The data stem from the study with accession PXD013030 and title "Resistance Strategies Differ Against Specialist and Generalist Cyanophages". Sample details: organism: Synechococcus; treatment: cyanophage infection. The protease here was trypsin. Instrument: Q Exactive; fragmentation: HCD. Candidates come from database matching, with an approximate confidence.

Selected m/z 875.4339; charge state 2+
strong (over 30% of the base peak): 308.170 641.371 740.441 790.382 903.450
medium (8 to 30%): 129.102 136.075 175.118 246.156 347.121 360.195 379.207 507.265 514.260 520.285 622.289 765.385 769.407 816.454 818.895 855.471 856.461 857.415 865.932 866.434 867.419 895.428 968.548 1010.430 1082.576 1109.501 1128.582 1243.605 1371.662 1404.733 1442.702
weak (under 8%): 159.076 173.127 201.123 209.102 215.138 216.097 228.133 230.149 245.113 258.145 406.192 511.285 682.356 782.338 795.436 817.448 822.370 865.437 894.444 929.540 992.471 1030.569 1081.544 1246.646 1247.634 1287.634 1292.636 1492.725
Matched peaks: 175.118 (y1), 246.156 (y2), 360.195 (y3), 641.371 (y6), 740.441 (y7), 855.471 (y8), 968.548 (y9), 1128.582 (y10), 1243.605 (y11), 1371.662 (y12), 1442.702 (y13), 790.382 (y14++), 818.895 (y15++), 308.170 (b3), 379.207 (b4), 507.265 (b5), 622.289 (b6), 1010.430 (b9), 1109.501 (b10), 866.434 (parent-H2O++), 209.102 (internal HA), 228.133 (internal LN)
Interpretation: LGHAQDC(+57.02)LDVPALNAR
Confidence: very high, 99%
Mods: carbamidomethylation on C7
Formula: C73H120N24O24S
Bonds covered: 13 of 15
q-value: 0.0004
Precursor neutral mass: 1748.853 Da